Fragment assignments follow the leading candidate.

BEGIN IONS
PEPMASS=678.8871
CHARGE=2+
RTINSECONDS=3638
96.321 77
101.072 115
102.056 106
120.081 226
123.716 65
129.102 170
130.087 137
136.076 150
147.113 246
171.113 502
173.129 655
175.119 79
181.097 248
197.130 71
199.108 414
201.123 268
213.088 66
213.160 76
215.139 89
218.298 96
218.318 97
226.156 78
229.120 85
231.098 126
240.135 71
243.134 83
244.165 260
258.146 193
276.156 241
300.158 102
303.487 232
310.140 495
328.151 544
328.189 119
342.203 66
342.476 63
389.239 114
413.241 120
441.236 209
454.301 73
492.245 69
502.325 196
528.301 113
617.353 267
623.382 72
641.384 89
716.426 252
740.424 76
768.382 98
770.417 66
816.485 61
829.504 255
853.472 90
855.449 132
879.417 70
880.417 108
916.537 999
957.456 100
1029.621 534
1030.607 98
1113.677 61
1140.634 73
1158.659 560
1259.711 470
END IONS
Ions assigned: {"y8": 916.54, "int(IS-CO)": 173.13, "y10": 1158.66, "b3": 328.15, "y9": 1029.62, "a2": 171.11, "b3-H2O": 310.14, "y11": 1259.71, "b2": 199.11, "int(IS)": 201.12, "y5": 617.35, "y7": 829.50, "y6": 716.43, "b2-H2O": 181.10, "y1": 147.11, "y2": 276.16, "b4": 441.24, "y4": 502.33, "y2-H2O": 258.15, "y1-H2O": 129.10, "y1-NH3": 130.09, "b8": 855.45, "int(TE)": 231.10, "a4": 413.24, "int(LVD)": 328.19, "y3": 389.24, "imm(E)": 102.06, "a3": 300.16, "int(EI-CO)": 215.14, "int(DL)": 229.12, "int(EI)": 243.13, "b7": 740.42, "int(LV)": 213.16, "int(DLI)": 342.20, "int(TE-H2O)": 213.09}
Possible sequences:
1. PTEISLVDLIEK (prob. 99%)
Chemical formula: C61H105N13O21
Calculated monoisotopic mass: 1355.7548 Da
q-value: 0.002
Protein's organism: Drosophila melanogaster
Order not shown by the fragments: none

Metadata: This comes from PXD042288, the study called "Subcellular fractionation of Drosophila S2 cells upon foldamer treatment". Sample from Drosophila melanogaster. Cells were separated with a subcellular protein fractionation kit with an adapted MNase step, then digested by iST with SP3. Peptides were run on nanoLC C18 with a 50-min gradient and DDA on a Q Exactive HF or Orbitrap Exploris 480. Recorded for this sample: material: cultured cells; medium: Schneider's Drosophila medium; time: 48 h. The peptides result from digestion with trypsin. Mass spectrometer Q Exactive HF, fragmentation HCD.